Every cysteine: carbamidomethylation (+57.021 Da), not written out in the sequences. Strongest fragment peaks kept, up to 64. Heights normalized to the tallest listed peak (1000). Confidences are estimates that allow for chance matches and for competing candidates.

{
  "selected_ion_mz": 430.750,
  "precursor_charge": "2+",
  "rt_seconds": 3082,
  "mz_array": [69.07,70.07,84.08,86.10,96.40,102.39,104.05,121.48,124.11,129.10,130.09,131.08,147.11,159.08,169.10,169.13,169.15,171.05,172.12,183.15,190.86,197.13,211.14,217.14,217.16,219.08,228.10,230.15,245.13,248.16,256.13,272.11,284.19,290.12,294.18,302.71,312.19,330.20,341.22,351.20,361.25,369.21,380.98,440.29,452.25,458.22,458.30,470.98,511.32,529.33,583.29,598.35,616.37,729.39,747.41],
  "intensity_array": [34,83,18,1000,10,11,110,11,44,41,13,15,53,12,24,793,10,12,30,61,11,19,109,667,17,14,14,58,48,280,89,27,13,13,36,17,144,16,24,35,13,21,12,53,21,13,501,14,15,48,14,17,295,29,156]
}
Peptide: IMSAPLTK (confidence 99%)
Monoisotopic mass: 859.4837 Da; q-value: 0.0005; Observed mass: 859.485 Da; Order taken from the database: none
Fragment annotation:
70.07,imm(P)
84.08,imm(K-NH3)
86.10,imm(L/I)
104.05,imm(M)
129.10,y(1)-H2O
130.09,y(1)-NH3
131.08,int. SA-CO
147.11,y(1)
159.08,int. SA
169.10,int. AP
183.15,int. PL-CO
211.14,int. PL
217.14,a(2)
219.08,int. MS
230.15,y(2)-H2O
245.13,b(2)
248.16,y(2)
256.13,int. SAP
272.11,int. MSA-H2O
290.12,int. MSA
294.18,int. PLT-H2O
312.19,int. PLT
361.25,y(3)
369.21,int. SAPL
440.29,y(4)-H2O
458.30,y(4)
511.32,y(5)-H2O
529.33,y(5)
598.35,y(6)-H2O
616.37,y(6)
729.39,y(7)-H2O
747.41,y(7)

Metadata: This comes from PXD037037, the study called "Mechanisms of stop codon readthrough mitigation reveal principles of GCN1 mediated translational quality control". The study's record names Caenorhabditis elegans and Homo sapiens. The sample was digested using trypsin. For these measurements the instrument was Q Exactive HF and fragmentation was done by HCD.